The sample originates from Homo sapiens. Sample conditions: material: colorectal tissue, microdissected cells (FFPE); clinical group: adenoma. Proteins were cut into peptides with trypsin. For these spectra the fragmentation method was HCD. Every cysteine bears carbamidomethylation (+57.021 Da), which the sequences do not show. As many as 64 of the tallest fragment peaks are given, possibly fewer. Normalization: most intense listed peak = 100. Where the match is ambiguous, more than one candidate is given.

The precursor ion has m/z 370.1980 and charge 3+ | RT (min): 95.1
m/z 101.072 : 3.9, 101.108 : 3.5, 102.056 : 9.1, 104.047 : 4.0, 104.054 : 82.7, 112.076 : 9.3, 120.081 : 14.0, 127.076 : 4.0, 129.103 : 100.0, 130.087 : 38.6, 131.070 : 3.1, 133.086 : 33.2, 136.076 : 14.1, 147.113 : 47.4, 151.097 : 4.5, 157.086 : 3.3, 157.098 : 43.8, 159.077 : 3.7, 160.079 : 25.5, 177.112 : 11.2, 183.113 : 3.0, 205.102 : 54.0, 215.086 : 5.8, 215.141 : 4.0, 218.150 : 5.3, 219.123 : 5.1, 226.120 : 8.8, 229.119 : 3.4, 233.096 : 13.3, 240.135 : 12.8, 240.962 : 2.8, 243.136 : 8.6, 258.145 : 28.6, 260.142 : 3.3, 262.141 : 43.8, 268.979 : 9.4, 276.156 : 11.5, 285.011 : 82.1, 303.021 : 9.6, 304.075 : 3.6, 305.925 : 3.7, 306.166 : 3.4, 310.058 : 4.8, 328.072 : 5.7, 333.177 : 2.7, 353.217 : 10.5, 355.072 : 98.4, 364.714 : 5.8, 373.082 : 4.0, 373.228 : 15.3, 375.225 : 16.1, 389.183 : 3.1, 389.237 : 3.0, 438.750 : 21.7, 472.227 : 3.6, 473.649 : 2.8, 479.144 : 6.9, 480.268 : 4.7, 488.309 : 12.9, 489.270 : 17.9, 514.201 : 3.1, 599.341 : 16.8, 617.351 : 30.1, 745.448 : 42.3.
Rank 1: MTMKELIDK
ID confidence: low, 50%
Other possibilities: MTMKELLDK - low, 50%
These differ only by I and L, which have the same mass.
Measured neutral mass: 1107.572 Da
Explained peaks (best match): 101.108 = imm K, 102.056 = imm E, 104.054 = imm M, 129.103 = y(1)-H2O, 130.087 = y(1)-NH3, 147.113 = y(1), 205.102 = a(2), 215.086 = b(2)-H2O, 215.141 = internal-EL-CO, 229.119 = internal-ID, 233.096 = b(2), 240.135 = internal-KE-H2O, 243.136 = internal-EL, 258.145 = internal-KE, 260.142 = internal-MK, 262.141 = y(2), 364.714 = y(6)-NH3 2+, 373.228 = y(6) 2+, 375.225 = y(3), 438.750 = y(7) 2+, 480.268 = y(8)-H2O 2+, 488.309 = y(4), 489.270 = y(8) 2+, 599.341 = y(5)-H2O, 617.351 = y(5), 745.448 = y(6)